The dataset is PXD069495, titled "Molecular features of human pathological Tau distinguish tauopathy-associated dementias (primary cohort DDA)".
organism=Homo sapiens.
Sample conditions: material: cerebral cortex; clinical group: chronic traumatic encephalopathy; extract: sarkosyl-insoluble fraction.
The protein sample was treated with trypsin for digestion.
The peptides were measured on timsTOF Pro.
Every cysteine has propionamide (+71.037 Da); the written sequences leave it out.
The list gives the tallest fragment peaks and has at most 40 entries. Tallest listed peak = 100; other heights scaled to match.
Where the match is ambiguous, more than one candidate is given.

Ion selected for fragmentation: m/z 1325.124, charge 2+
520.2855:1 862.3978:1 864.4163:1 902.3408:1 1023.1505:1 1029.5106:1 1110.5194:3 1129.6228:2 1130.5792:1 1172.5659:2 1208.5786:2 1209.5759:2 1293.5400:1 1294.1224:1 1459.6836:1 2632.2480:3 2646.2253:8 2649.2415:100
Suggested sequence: GQFVPVGGTWVEM[Oxidation]DGNLPSGEAMVR
Estimated probability: 0.35
Competing matches: GQFVPVGGTWVEMDGNLPSGEAM[Oxidation]VR (confidence 0.25)
The fragments leave the site open.
Observed mass: 2648.233 Da
Interpreted peaks for the leading candidate:
- 1130.5792: y11
- 1029.5106: b10
- 2649.2415: p